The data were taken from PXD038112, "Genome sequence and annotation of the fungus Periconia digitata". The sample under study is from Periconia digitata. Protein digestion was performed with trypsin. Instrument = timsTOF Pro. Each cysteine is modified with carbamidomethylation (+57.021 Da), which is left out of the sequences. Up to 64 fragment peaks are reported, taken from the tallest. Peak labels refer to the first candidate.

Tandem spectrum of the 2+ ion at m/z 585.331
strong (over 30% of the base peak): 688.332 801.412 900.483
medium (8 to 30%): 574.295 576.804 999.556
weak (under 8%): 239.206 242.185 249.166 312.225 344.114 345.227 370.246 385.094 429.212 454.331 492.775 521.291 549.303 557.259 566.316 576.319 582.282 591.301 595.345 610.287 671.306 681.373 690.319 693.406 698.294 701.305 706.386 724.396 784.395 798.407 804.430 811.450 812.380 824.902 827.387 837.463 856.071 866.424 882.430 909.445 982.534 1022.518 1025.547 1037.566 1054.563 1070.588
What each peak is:
345.227 → y3+ +GIR
574.295 → y5+ +ND
688.332 → y6+ +N
801.412 → y7+ +L
900.483 → y8+ +V
999.556 → y9+ +V
1070.588 → y10+ +A
557.259 → y5-NH3+
671.306 → y6-NH3+
784.395 → y7-NH3+
982.534 → y9-NH3+
693.406 → b7-NH3+
242.185 → a3+
576.319 → prec-H2O++
312.225 → int. VVL
ID: VAVVLNNDGIR
Confidence: very high, 99%
PTMs: none | Elemental formula: C50H88N16O16 | Calculated mass: 1168.6564 Da | Bonds covered: 7 of 10 | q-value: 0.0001